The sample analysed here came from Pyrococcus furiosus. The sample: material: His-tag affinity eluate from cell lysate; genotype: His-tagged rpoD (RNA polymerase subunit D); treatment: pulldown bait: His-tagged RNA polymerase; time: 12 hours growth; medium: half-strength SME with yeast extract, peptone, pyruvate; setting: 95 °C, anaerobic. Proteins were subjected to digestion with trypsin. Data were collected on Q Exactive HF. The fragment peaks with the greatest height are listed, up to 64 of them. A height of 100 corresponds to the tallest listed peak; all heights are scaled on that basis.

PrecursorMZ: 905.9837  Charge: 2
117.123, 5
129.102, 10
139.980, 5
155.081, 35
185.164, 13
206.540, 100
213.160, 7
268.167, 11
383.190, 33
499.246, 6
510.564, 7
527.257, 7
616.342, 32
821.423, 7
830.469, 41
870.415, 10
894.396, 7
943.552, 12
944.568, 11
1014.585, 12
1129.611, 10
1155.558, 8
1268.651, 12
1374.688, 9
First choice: AVPGLDEDAITIGIEAAR
Chance of being right: 90%
Other candidates: nothing close
Formula: C78H131N21O28 | Theoretical neutral mass: 1809.9472 Da | Precursor mass error: +3.1 ppm | Explained intensity: 37% | Backbone bonds with an ion: 6 of 17 | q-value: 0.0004 | Protein's organism: Pyrococcus furiosus | Residues whose order the peaks leave open: A1-P3, G4-E7, T11-I12, G13-R18
Marked peaks:
268.167 b3+
383.190 int(PGLD)
616.342 y6+
830.469 y8+
943.552 y9+
1014.585 y10+
1129.611 y11+